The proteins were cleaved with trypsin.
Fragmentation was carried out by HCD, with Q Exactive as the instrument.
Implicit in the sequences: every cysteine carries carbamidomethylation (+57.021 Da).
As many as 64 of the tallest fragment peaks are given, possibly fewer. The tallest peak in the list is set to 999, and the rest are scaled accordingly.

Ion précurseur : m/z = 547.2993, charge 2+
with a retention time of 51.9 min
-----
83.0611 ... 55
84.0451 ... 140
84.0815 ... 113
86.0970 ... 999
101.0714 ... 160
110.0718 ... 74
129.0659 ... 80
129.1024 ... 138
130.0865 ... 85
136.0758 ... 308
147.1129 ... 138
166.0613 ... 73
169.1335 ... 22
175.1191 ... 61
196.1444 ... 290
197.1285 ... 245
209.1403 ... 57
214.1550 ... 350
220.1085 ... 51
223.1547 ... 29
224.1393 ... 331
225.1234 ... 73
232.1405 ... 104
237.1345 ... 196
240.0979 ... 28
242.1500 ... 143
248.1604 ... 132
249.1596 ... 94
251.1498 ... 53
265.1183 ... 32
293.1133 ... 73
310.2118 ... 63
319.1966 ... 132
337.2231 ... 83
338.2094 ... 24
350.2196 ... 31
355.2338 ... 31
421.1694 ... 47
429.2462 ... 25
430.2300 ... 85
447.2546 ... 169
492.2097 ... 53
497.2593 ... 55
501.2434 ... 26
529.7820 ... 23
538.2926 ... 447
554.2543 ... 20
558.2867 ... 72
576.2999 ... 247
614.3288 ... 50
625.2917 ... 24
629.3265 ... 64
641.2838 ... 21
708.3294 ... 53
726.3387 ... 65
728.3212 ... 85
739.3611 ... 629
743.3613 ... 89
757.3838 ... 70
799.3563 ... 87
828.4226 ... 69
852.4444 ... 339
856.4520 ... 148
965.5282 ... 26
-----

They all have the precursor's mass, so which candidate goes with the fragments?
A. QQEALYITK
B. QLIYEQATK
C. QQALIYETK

Result: B, QLIYEQATK.

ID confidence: 0.99
Fragment ions: 147.1129 is y1, 248.1604 is y2, 319.1966 is y3, 447.2546 is y4, 576.2999 is y5, 739.3611 is y6, 852.4444 is y7, 965.5282 is y8, 242.1500 is b2, 355.2338 is b3, 129.1024 is y1-H2O, 130.0865 is y1-NH3, 429.2462 is y4-H2O, 430.2300 is y4-NH3, 558.2867 is y5-H2O, 224.1393 is b2-H2O, 225.1234 is b2-NH3, 337.2231 is b3-H2O, 338.2094 is b3-NH3, 629.3265 is b5-H2O, 757.3838 is b6-H2O, 828.4226 is b7-H2O, 101.0714 is a1, 214.1550 is a2, 538.2926 is precursor-H2O^2+, 265.1183 is internal YE-CO, 293.1133 is internal YE, 421.1694 is internal YEQ, 492.2097 is internal YEQA, 84.0451 is immonium E-H2O, 84.0815 is immonium K-NH3, 86.0970 is immonium L/I, 136.0758 is immonium Y